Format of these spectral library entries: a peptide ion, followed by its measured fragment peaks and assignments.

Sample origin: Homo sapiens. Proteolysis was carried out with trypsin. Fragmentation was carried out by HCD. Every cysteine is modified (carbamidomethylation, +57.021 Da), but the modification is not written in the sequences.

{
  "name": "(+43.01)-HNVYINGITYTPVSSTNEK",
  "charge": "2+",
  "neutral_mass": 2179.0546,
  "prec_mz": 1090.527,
  "peak_list": {"152.08": 52.1, "180.08": 11.2, "214.12": [8.1, "internal NV"], "266.13": 7.7, "276.11": 26.7, "294.12": 72.5, "365.19": 11.2, "375.18": 34.4, "390.20": [11.3, "y3"], "393.19": 68.9, "491.24": [15.4, "y4"], "528.26": 15.2, "538.24": 21.1, "556.25": 57.6, "578.28": [18.6, "y5"], "641.34": 10.5, "651.32": [10.2, "b11-H2O(2+)"], "665.31": [43.4, "y6"], "669.33": 46.7, "766.35": [8.3, "b6-H2O"], "784.36": [24.0, "b6"], "843.42": [8.6, "y8-H2O"], "844.40": [8.1, "y8-NH3"], "861.43": [100.0, "y8"], "954.47": [19.7, "b8"], "962.48": [31.2, "y9"], "1081.52": [27.1, "parent-H2O(2+)"], "1125.54": [14.0, "y10"], "1200.57": [7.9, "b10-H2O"], "1218.57": [8.5, "b10"], "1226.59": [25.0, "y11"], "1301.62": [20.4, "b11-H2O"], "1319.62": [22.1, "b11"], "1396.69": [42.3, "y13"], "1494.71": 10.1, "1511.72": 79.5, "1515.74": [11.0, "b13"], "1624.80": 28.2, "1787.87": 31.1, "1886.95": 14.6}
}
Est. probability: 90%

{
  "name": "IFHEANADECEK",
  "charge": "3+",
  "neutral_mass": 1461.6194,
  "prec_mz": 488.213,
  "peak_list": {"102.06": [37.2, "imm. E"], "104.05": 36.1, "110.07": [61.6, "imm. H"], "120.08": [24.6, "imm. F"], "129.10": [77.0, "y1-H2O"], "130.09": [34.8, "y1-NH3"], "133.04": [13.5, "imm. C(cam)"], "147.11": [48.4, "y1"], "201.12": 30.6, "229.12": 19.4, "237.13": 15.5, "257.14": [13.8, "internal FH-CO"], "258.14": [28.9, "y2-H2O"], "260.20": 48.7, "267.11": 47.8, "272.07": [14.4, "internal EC-H2O"], "285.13": [70.7, "internal FH"], "285.65": 8.5, "289.16": 16.6, "290.08": [15.7, "internal EC"], "334.16": 18.3, "369.68": 49.3, "398.22": [26.7, "b3"], "405.20": 13.9, "414.18": [27.1, "internal FHE"], "436.18": [59.7, "y3"], "485.21": [15.3, "internal FHEA"], "527.26": [13.9, "b4"], "547.22": [49.7, "y4-H2O"], "565.23": [70.8, "y4"], "593.23": [8.6, "y10-NH3(2+)"], "598.30": [30.2, "b5"], "601.73": [13.3, "y10(2+)"], "680.25": [100.0, "y5"], "712.34": [25.5, "b6"], "733.34": 14.1, "748.38": 17.8, "751.29": [41.2, "y6"], "768.28": 15.5, "1065.41": [15.0, "y9"]}
}
Est. probability: 99%

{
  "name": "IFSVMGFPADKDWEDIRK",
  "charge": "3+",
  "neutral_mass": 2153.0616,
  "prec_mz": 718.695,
  "peak_list": {"120.08": [62.1, "imm. F"], "159.11": [12.2, "internal SV-CO"], "187.11": [8.4, "internal SV"], "233.17": [100.0, "a2"], "235.11": [7.3, "internal FS"], "261.16": [55.1, "b2"], "284.12": [11.2, "internal PAD"], "288.20": 16.5, "316.17": [9.0, "internal FPA"], "330.18": [34.1, "b3-H2O"], "348.19": [22.7, "b3"], "357.16": 8.4, "375.17": [8.6, "internal SVMG"], "401.26": 9.1, "412.22": [11.1, "internal PADK"], "416.30": [75.6, "y3"], "429.25": [15.9, "b4-H2O"], "504.23": 7.2, "531.32": [8.4, "y4"], "660.37": [8.2, "y5"], "677.84": [7.1, "y11-H2O(2+)"], "686.85": [73.9, "y11(2+)"], "760.38": [9.5, "y12(2+)"], "760.88": [13.4, "y12(2+) 13C"], "788.89": [47.3, "y13(2+)"], "790.38": 15.5, "846.45": [23.4, "y6"], "854.41": [52.0, "y14(2+)"], "883.91": 10.8, "903.95": [14.0, "y15(2+)"], "904.45": [19.6, "y15(2+) 13C"], "947.46": [58.9, "y16(2+)"], "947.96": [82.6, "y16(2+) 13C"], "957.39": 12.1, "961.48": [15.4, "y7"], "962.46": 10.6, "1021.00": [15.2, "y17(2+)"], "1021.50": [20.9, "y17(2+) 13C"], "1089.57": [13.3, "y8"], "1372.69": [41.6, "y11"]}
}
Est. probability: 99%

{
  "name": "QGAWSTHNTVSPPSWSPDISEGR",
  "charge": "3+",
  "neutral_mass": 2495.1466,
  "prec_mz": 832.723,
  "peak_list": {"175.12": [3.9, "y1"], "185.09": [5.2, "internal SP"], "215.14": 3.9, "232.14": [10.0, "y2"], "387.19": [4.3, "y7(2+)"], "448.21": [9.6, "y4"], "483.22": [9.8, "b9-H2O(2+)"], "555.25": [4.3, "internal PPSWS"], "561.30": [15.7, "y5"], "576.27": [10.0, "b11-H2O(2+)"], "615.79": [5.1, "y11(2+)"], "625.29": [4.6, "b12-NH3(2+)"], "664.32": [100.0, "y12(2+)"], "676.32": [4.6, "y6"], "699.32": [3.9, "y13-NH3(2+)"], "708.33": 11.5, "773.38": [41.7, "y7"], "834.38": 10.2, "860.41": [31.0, "y8"], "862.41": [4.6, "b16(2+)"], "865.37": [5.0, "b8-NH3"], "918.42": 4.1, "966.41": [5.4, "b9-NH3"], "1023.47": 11.5, "1046.49": [14.1, "y9"], "1047.47": 15.7, "1064.49": [5.3, "b10-H2O"], "1065.47": [5.5, "b10-NH3"], "1081.50": 4.6, "1082.49": [11.3, "b10"], "1129.52": 4.9, "1133.51": [18.3, "y10"], "1134.50": 28.4, "1151.53": [17.3, "b11-H2O"], "1152.51": [22.8, "b11-NH3"], "1169.53": [16.9, "b11"], "1230.58": [40.5, "y11"], "1327.63": [21.2, "y12"], "1414.66": [5.5, "y13"], "1415.64": 10.4}
}
Est. probability: 99%